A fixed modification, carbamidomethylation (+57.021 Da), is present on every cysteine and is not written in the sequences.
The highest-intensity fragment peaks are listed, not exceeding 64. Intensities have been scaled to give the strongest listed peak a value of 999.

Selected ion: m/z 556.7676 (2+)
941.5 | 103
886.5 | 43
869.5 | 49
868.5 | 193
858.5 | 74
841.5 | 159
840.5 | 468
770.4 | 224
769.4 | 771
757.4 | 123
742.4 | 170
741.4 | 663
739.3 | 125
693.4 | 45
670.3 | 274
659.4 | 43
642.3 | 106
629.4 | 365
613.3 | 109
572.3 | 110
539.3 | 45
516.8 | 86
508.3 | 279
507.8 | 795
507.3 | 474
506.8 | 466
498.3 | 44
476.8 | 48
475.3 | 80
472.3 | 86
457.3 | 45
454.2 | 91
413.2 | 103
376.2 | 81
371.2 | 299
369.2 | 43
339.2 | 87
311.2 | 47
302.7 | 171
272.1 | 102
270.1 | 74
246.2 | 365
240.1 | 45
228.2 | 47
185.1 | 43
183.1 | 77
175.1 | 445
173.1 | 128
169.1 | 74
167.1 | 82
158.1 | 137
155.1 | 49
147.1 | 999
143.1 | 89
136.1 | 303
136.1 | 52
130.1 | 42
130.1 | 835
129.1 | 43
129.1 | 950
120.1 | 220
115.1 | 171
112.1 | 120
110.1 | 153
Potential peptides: {"PM[Oxidation]VRGT[Phospho]EVK": 0.90}
PTMs: oxidation on M2 and phosphorylation on T6 | Formula: C43H78N13O17PS | Calculated monoisotopic mass: 1111.5097 Da | Precursor error: +9.8 ppm | Matched intensity: 32% | Bond coverage: 4 of 8
Peak identities:
m/z 147.1: y1
m/z 246.2: y2
m/z 613.3: y5
m/z 769.4: y6
m/z 129.1: y1-H2O
m/z 868.5: y7 or b8-H3PO4
m/z 507.8: parent-H3PO4^2

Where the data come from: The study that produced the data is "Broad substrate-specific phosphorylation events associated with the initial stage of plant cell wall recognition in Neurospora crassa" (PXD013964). Sample: Neurospora crassa. Experimental condition: strain: FGSC 2489; genotype: wild type; medium: Vogel's salts, pre-grown on 2% sucrose; treatment: D-xylose; dose: 2 mM; time: 2 minute; extract: IMAC phosphopeptide enrichment. Data acquired on Q Exactive. Low-resolution MS/MS; allow 0.5 m/z on fragment masses.